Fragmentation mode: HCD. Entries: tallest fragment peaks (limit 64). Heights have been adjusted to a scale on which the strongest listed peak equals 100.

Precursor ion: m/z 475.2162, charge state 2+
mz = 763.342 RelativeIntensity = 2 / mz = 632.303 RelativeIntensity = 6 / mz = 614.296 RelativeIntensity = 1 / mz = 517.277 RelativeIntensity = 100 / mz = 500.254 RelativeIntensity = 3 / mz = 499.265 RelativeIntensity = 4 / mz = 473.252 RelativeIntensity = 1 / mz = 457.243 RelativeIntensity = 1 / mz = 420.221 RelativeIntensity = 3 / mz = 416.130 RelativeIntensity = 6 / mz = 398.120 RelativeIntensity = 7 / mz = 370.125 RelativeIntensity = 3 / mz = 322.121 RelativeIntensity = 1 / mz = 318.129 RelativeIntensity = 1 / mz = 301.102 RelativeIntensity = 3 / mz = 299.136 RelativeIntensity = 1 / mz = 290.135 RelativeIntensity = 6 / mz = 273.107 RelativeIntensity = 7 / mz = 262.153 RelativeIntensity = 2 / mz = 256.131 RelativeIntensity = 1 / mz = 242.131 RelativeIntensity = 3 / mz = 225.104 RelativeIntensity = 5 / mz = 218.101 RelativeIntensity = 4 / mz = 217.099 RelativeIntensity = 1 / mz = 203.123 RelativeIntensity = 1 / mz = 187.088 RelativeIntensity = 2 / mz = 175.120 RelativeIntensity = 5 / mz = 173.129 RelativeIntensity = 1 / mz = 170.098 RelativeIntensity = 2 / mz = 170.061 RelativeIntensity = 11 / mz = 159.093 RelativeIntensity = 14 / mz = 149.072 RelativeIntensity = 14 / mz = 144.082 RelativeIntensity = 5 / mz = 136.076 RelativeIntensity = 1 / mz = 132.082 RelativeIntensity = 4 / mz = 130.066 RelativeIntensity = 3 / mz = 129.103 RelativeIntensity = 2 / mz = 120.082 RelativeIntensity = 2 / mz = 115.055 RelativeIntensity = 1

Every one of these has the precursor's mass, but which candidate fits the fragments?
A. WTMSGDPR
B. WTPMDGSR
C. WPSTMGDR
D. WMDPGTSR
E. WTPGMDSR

Answer: D
The matched b and y ions number 2 for A, 3 for B, 3 for C, 7 for D and 3 for E.

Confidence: 0.99
Annotation: 159.093 = immonium W | 175.120 = y1 | 256.131 = PGT internal | 262.153 = y2 | 290.135 = a2 | 318.129 = b2 | 420.221 = y4 | 499.265 = y5-H2O | 500.254 = y5-NH3 | 517.277 = y5 | 614.296 = y6-H2O | 632.303 = y6 | 763.342 = y7